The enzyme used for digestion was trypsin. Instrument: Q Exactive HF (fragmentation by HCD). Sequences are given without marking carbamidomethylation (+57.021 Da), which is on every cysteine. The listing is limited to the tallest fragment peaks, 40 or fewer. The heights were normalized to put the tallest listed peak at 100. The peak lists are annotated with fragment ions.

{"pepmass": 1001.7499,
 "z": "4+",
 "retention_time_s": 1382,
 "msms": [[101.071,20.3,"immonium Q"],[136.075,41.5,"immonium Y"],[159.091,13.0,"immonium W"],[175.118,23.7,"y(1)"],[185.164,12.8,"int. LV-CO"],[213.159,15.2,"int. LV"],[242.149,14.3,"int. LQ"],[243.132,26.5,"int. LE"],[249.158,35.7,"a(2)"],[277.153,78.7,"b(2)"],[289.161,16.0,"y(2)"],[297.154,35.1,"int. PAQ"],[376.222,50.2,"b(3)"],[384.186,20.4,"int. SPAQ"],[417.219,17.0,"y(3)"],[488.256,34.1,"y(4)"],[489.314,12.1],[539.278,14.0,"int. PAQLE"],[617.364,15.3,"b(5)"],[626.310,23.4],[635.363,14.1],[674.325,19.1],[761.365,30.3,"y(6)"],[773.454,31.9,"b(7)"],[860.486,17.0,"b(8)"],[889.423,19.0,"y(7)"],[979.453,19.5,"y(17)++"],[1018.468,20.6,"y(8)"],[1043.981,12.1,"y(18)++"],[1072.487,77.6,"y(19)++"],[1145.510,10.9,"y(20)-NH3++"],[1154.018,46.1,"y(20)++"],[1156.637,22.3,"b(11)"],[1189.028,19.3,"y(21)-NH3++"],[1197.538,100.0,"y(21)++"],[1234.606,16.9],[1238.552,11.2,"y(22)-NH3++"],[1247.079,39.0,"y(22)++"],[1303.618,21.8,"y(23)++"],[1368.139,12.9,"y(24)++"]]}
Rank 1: YLVLQGVSPAQLELVSYGEERPVATGNDEQSWAQNR
P(correct): 99%
Modifications: none
Matched intensity: 92%
Backbone bonds with an ion: 21 of 35
Observed mass: 4002.970 Da